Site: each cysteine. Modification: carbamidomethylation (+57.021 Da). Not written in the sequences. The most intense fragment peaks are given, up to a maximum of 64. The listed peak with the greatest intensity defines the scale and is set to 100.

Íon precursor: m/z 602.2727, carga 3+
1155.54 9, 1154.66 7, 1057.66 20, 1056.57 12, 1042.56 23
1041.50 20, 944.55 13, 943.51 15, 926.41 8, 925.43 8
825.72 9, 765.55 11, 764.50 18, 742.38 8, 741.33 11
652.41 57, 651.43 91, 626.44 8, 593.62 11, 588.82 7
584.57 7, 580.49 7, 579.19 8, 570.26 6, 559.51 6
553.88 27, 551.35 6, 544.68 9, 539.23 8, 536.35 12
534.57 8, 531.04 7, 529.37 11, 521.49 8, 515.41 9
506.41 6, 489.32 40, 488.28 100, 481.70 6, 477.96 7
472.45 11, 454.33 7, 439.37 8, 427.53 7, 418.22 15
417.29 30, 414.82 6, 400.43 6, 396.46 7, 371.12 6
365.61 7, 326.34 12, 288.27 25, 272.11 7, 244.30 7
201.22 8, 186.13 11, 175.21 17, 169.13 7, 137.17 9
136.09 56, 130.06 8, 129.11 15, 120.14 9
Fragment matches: 175.21 is y1; 288.27 is y2; 417.29 is y3; 488.28 is y4; 651.43 is y5; 326.34 is y5++; 764.50 is y6; 186.13 is b2; 926.41 is b8; 1041.50 is b9; 521.49 is b9++; 1154.66 is b10; 588.82 is y10-H2O++; 825.72 is y14-H3PO4++; 169.13 is b2-NH3; 626.44 is b6-H3PO4; 741.33 is b7-H3PO4; 371.12 is b7-H3PO4++; 414.82 is b8-H3PO4++; 943.51 is b9-H3PO4; 472.45 is b9-H3PO4++; 1056.57 is b10-H3PO4; 136.09 is imm Y; 489.32 is y4 isotope; 765.55 is y6 isotope
Peptide call: GKEES[Phospho]LDSDLYAELR
Match confidence: 70%
Not ruled out: GKEESLDS[Phospho]DLYAELR - 30%
Source protein: Platelet basic protein (PPBP, P02775) | Residues: 48-62 | Taxon: Homo sapiens | Precursor neutral mass: 1803.796 Da

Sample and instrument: The sample derives from Homo sapiens. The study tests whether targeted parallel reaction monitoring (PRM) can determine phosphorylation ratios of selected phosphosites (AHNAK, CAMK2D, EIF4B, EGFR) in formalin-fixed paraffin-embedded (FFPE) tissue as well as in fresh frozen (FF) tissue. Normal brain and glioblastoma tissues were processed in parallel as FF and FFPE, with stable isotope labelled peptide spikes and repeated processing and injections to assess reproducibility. Instrument for these spectra: Orbitrap Fusion Lumos. Low-resolution MS/MS; allow 0.5 m/z on fragment masses.